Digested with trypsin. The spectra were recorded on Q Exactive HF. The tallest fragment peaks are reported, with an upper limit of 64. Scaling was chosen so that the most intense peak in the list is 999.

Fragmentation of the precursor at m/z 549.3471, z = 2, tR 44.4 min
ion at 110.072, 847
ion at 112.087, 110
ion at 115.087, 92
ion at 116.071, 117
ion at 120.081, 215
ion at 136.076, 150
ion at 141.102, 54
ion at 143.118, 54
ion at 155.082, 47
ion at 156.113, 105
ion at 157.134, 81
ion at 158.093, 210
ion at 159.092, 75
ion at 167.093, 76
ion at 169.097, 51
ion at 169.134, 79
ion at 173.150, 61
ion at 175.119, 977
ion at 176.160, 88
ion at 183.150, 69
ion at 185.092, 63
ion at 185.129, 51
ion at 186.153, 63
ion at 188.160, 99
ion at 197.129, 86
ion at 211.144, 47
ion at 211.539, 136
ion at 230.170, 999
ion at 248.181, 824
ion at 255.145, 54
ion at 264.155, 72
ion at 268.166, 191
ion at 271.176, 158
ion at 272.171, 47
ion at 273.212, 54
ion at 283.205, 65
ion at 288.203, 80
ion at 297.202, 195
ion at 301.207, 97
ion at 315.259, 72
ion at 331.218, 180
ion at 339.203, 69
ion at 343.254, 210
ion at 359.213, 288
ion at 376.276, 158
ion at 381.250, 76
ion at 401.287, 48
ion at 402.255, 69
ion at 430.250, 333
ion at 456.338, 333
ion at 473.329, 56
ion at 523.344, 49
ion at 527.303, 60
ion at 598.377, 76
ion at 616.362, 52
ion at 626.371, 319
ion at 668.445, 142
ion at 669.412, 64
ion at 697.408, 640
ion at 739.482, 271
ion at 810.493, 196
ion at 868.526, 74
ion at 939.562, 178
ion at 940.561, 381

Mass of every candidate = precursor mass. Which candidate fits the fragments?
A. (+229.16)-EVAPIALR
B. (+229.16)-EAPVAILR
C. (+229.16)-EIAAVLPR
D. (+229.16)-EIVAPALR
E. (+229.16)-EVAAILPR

Final answer: B, (+229.16)-EAPVAILR.

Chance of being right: 99%
Assigned peaks: immonium R-NH3 112.087, y1-NH3 158.093, y1 175.119, intact tag 230.170, internal-APV 268.166, y2-NH3 271.176, y2 288.203, a1 331.218, internal-APVA 339.203, b1 359.213, internal-PVAI 381.250, y3 401.287, a2 402.255, b2 430.250, b3 527.303, a4 598.377, b4 626.371, y6 668.445, a5 669.412, b5 697.408, y7 739.482, b6 810.493